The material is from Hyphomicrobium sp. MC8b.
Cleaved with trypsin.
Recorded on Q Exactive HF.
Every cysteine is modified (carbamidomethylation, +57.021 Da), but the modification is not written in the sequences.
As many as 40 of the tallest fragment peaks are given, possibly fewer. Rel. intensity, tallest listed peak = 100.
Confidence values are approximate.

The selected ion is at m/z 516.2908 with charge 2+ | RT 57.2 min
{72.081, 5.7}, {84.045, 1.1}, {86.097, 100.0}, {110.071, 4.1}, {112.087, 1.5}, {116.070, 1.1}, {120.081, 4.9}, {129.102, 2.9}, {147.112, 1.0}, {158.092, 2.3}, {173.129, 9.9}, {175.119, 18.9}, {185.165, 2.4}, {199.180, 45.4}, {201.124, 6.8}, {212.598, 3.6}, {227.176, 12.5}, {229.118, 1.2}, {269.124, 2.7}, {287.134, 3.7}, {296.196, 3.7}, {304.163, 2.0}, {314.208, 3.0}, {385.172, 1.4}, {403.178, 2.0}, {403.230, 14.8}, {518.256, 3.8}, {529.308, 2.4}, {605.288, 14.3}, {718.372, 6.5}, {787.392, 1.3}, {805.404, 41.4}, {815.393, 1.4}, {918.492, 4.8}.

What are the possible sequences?
LLSLTEAER (almost certain, 99%)

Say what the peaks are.
E-H2O immonium (84.045); L/I immonium (86.097); R-NH3 immonium (112.087); y_1-NH3 (158.092); internal-LS-CO (173.129); y_1 (175.119); a_2 (199.180); internal-LS (201.124); b_2 (227.176); y_2-NH3 (287.134); b_3-H2O (296.196); y_2 (304.163); b_3 (314.208); y_5 (605.288); y_6 (718.372); y_7-H2O (787.392); y_7 (805.404); y_8 (918.492)